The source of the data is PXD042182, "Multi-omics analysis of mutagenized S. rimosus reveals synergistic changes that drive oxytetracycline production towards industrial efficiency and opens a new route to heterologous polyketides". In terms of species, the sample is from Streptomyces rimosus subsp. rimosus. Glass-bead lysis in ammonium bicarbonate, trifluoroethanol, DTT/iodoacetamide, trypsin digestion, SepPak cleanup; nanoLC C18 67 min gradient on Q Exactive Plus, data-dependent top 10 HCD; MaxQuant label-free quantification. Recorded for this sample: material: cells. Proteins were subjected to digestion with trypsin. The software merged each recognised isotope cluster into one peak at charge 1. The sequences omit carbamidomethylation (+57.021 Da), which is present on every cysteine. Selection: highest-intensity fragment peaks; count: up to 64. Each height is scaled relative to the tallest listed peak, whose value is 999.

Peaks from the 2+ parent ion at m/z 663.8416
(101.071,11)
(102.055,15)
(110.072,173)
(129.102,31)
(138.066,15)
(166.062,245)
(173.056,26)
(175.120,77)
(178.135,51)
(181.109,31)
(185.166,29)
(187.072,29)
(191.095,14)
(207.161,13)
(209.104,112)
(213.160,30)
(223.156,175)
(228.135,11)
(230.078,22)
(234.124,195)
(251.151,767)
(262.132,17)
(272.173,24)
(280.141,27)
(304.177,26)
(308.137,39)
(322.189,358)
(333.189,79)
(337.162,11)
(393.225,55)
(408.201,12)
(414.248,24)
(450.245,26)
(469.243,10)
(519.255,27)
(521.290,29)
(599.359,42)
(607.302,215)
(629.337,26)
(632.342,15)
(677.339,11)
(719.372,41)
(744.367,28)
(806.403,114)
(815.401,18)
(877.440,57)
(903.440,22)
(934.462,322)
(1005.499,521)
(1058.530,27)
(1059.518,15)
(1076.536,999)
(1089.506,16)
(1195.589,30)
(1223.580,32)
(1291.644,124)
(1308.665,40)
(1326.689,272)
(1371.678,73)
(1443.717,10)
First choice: LHAAGASSLGEGTR (confidence 99%)
Modified residues: none; Elemental formula: C54H91N19O20; Precursor mass error: -0.1 ppm; Explained intensity: 79%; Backbone bonds with an ion: 11 of 13; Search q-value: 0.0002; Protein: Preprotein translocase subunit SecA (SRIMR7_19080, A0ABY3Z1X5); Order not fixed by the main ion series: G10-E11, G12-T13
Interpreted peaks: 102.055 is immonium E | 110.072 is immonium H | 175.120 is y1 | 181.109 is int. HA-CO | 187.072 is int. GE | 209.104 is int. HA | 223.156 is a2 | 251.151 is b2 | 280.141 is int. HAA | 304.177 is b3-H2O | 322.189 is b3 | 333.189 is y3 | 337.162 is int. HAAG | 393.225 is b4 | 450.245 is b5 | 519.255 is y5 | 521.290 is b6 | 607.302 is y13^2 | 632.342 is y6 | 677.339 is b8-H2O | 719.372 is y7 | 806.403 is y8 | 877.440 is y9 | 934.462 is y10 | 1005.499 is y11 | 1058.530 is y12-H2O | 1059.518 is y12-NH3 | 1076.536 is y12 | 1195.589 is y13-H2O | 1326.689 is p